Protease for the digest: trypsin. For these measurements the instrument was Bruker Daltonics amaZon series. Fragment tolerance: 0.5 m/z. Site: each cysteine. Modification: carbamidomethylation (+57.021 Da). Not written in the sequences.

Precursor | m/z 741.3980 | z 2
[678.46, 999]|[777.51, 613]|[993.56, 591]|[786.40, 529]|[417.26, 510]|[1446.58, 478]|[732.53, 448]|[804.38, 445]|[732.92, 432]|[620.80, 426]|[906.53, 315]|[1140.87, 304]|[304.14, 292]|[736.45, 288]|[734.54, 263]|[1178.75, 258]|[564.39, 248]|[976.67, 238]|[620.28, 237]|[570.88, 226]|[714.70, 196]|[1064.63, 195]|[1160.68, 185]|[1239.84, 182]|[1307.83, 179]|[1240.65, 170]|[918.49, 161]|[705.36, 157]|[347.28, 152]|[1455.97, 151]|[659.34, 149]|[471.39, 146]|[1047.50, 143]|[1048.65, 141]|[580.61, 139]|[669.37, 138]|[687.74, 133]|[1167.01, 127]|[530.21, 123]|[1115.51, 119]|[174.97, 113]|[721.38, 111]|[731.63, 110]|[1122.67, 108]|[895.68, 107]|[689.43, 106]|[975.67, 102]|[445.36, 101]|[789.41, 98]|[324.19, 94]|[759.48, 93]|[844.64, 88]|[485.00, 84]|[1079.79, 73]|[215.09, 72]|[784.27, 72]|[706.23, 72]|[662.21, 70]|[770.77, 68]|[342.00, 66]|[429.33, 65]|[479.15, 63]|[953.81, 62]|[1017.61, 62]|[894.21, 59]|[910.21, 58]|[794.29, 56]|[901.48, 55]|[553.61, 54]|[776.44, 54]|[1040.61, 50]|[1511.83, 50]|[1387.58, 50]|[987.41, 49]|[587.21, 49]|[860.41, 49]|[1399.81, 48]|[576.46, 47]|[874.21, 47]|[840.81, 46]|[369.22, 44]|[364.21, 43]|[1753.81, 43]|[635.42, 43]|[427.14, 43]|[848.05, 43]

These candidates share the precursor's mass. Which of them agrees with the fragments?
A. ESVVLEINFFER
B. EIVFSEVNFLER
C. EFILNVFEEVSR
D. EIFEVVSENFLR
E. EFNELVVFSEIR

It's B: EIVFSEVNFLER.

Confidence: 0.99
Labelled peaks: {"y1": 174.97, "a2": 215.09, "y2": 304.14, "b3-H2O": 324.19, "y3": 417.26, "b4-H2O": 471.39, "y4": 564.39, "y9++": 570.88, "b5": 576.46, "y10++": 620.80, "y5": 678.46, "b6": 705.36, "b6 isotope": 706.23, "precursor-H2O++": 732.53, "y6-H2O": 759.48, "a7": 776.44, "y6": 777.51, "b7-H2O": 786.40, "b7": 804.38, "b8-NH3": 901.48, "y7": 906.53, "b8": 918.49, "y8": 993.56, "b9-H2O": 1047.50, "y9-H2O": 1122.67, "y9": 1140.87, "b10-H2O": 1160.68, "b10": 1178.75, "y10": 1239.84, "y10 isotope": 1240.65, "b11": 1307.83}